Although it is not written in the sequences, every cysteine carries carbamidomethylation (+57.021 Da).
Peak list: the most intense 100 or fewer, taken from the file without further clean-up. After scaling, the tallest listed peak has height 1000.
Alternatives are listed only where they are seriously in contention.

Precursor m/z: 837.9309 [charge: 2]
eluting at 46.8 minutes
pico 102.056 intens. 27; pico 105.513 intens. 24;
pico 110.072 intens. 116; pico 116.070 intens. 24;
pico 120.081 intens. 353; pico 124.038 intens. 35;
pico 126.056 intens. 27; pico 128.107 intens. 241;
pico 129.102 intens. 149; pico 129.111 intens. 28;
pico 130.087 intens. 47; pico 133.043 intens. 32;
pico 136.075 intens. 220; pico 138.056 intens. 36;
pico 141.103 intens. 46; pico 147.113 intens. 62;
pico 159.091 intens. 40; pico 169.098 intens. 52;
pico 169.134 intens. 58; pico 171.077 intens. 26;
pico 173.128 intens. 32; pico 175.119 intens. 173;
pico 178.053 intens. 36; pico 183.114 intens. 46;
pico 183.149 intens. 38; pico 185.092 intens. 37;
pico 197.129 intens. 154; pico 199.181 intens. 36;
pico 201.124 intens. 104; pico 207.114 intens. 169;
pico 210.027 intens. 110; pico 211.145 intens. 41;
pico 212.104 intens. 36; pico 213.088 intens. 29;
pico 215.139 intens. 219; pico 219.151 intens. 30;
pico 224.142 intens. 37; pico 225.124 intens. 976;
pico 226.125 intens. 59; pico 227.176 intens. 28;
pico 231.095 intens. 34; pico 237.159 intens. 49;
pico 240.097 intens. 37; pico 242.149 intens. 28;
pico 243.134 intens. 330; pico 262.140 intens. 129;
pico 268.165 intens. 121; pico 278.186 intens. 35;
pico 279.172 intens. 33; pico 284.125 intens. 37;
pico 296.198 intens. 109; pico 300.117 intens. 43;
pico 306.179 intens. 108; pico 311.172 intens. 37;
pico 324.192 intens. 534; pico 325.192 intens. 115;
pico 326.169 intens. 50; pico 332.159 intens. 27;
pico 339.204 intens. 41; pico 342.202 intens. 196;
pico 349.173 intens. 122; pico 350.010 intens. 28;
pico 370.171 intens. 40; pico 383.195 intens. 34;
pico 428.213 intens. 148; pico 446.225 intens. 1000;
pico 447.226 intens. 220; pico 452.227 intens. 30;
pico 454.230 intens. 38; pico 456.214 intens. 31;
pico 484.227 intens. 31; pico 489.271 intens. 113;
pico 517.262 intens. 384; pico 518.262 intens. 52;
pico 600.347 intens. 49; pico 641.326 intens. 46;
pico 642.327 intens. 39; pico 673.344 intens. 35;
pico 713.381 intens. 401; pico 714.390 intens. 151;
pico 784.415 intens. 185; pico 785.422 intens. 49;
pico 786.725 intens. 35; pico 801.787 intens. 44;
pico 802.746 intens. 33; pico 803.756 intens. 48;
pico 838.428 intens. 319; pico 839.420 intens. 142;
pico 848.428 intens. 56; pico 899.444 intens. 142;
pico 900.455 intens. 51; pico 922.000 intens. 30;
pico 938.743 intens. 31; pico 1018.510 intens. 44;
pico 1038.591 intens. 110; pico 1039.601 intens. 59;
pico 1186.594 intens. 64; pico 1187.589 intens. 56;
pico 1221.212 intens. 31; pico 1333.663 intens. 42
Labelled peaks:
- y1 +K, 147.113
- y2 +D, 262.140
- y3 +S, 349.173
- y4 +P, 446.225
- y5 +A, 517.262
- y7 +PV, 713.381
- y8 +A, 784.415
- y9 +D, 899.444
- y12 +STV, 1186.594
- y13 +F, 1333.663
- b2 +[Acetyl]-LS, 243.134
- b3 +V, 342.202
- b4 +F, 489.271
- y1-H2O, 129.102
- y1-NH3, 130.087
- y4-H2O, 428.213
- b2-H2O, 225.124
- b3-H2O, 324.192
- a1, 128.107
- a2, 215.139
- int(AP-CO), 141.103
- int(AP), 169.098
- int(PV-CO), 169.134
- int(TV-CO), 173.128
- int(TV-H2O), 183.114
- int(PS), 185.092
- int(PV), 197.129
- int(TV), 201.124
- int(APV), 268.165
- int(DAP), 284.125
- int(PSD), 300.117
- int(APVA), 339.204
- int(VDAP), 383.195
- immonium F, 120.081
- a1 isotope, 129.111
- b2-H2O isotope, 226.125
- b3-H2O isotope, 325.192
- y4 isotope, 447.226
- y5 isotope, 518.262
- y7 isotope, 714.390
- y8 isotope, 785.422
- y9 isotope, 900.455
- y12 isotope, 1187.589
Peptide call: [Acetyl]-LSVFSTVDAPVAPSDK [very strong, 99%]
PTMs: acetylation on the N-terminus
Molecular formula: C75H119N17O26
Monoisotopic mass: 1673.8512 Da
Protein's organism: Homo sapiens

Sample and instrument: Organism: Homo sapiens. Conditions of this sample: material: ejaculated spermatozoa. Proteolysis was carried out with trypsin. The experiment used HCD for fragmentation.